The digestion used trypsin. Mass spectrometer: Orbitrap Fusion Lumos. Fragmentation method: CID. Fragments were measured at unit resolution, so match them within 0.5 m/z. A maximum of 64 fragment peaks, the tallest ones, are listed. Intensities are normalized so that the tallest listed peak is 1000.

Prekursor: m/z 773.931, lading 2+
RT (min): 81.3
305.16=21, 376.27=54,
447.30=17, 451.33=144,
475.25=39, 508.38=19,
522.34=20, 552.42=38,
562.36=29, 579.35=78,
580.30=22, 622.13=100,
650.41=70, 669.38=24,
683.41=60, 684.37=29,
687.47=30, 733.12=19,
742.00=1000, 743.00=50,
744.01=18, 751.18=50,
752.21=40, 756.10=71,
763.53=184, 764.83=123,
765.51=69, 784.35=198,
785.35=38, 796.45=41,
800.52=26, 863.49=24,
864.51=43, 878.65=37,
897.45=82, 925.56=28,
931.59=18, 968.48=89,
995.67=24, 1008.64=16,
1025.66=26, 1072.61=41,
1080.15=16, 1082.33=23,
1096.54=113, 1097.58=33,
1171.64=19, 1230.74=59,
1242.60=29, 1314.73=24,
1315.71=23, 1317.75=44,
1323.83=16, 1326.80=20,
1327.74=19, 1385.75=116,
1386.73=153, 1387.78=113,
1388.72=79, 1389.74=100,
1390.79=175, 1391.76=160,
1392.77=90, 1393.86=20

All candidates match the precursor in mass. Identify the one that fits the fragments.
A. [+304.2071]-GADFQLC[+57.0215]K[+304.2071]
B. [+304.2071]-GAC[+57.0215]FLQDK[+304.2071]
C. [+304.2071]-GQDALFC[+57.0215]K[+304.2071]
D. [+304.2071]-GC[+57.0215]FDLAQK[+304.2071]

D = [+304.2071]-GC[+57.0215]FDLAQK[+304.2071]. Match counts for b and y ions: 2 for A, 2 for B, 2 for C and 12 for D.

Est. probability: 0.99
Fragment ions:
451.33: y1
562.36: y2-17
579.35: y2
580.30: y2 13C
650.41: y3
669.38: b3
763.53: y4
764.83: p-18^2+
784.35: b4
785.35: b4 13C
878.65: y5
897.45: b5
968.48: b6
1025.66: y6
1096.54: b7
1097.58: b7 13C